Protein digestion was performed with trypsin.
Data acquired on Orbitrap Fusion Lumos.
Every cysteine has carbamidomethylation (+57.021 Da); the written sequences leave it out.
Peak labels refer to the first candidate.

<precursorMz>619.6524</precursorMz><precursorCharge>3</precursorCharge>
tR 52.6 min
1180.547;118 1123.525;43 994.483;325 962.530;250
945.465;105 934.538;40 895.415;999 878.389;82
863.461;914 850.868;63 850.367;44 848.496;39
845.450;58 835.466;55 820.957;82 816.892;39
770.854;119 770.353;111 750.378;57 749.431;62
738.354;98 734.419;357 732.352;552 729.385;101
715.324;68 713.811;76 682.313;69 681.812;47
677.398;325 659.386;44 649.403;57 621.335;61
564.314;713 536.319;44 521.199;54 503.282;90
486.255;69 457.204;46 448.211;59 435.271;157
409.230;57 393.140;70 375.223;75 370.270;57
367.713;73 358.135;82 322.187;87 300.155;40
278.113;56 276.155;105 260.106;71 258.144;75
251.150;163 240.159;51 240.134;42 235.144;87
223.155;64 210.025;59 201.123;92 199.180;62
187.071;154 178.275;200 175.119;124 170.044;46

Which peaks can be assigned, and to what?
y2 +EK 276.155, y3 +V 375.223, y4 +Q 503.282, y6 +ND 732.352, y7 +Y 895.415, y7^2 448.211, y8 +V 994.483, y9 +E 1123.525, y10 +G 1180.547, b2 +HL 251.150, b3 +A 322.187, b4 +L 435.271, b5 +E 564.314, b6 +I 677.398, b7 +G 734.419, b7^2 367.713, b8 +E 863.461, b9 +V 962.530, y2-H2O 258.144, y4-NH3 486.255, y6-NH3 715.324, y7-NH3 878.389, b6-H2O 659.386, b8-H2O 845.450, a2 223.155, a5 536.319, a6 649.403, a8 835.466, a9 934.538, internal-GE 187.071, internal-YN 278.113, internal-EIG 300.155, internal-NDQ 358.135, internal-YND 393.140, internal-NDQV 457.204, internal-YNDQ 521.199

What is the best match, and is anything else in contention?
#1 HLALEIGEVYNDQVEK (firm)

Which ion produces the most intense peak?
The signal at m/z 895.415 is annotated y7: the last 7 residues (YNDQVEK), charge 1+.

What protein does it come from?
26S proteasome regulatory subunit RPN1 (RPN1, P38764), residues 156 to 171.

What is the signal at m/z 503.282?
The ion y4 accounts for m/z 503.282: the last 4 residues (QVEK), charge 1+.

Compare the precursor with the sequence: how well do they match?
The m/z should be 619.6511 in theory, so the error is +2.0 ppm.